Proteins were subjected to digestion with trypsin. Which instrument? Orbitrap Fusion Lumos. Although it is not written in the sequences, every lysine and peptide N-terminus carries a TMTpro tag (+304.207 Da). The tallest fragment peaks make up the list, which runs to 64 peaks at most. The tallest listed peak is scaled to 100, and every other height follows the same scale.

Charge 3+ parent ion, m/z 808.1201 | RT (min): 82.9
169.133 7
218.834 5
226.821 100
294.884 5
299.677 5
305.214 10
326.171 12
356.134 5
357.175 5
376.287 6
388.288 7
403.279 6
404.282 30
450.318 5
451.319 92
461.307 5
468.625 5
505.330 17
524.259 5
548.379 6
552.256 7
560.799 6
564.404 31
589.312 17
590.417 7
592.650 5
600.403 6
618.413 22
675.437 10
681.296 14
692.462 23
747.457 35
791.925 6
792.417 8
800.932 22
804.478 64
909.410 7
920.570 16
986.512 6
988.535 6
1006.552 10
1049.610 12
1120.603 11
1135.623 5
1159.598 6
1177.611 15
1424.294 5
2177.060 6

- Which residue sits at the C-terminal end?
  Lysine (K).

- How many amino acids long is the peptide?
  16 residues.

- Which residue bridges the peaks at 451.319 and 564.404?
  Observed 113.085, residue mass 113.084, matched to leucine or isoleucine (L/I).

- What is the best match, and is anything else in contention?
  VTIEGW(ox)NGPVEIDQIK
Certainty: 0.90

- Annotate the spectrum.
  451.319: y1 | 804.478: b5 | 747.457: b4 | 564.404: y2 | 404.282: b1 | 692.462: y3 | 618.413: b3 | 800.932: y11-H2O(2+) | 505.330: b2 | 920.570: y5 | 1177.611: b8 | 326.171: int(PVE) | 1049.610: y6 | 1120.603: b7 | 1006.552: b6 | 675.437: y3-NH3 | 305.214: intact tag | 590.417: a3 | 1159.598: b8-H2O | 376.287: a1 | 600.403: b3-H2O | 988.535: b6-H2O | 357.175: int(IDQ)

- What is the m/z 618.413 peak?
  m/z 618.413 corresponds to b3, i.e. the first 3 residues (VTI), charge 1+.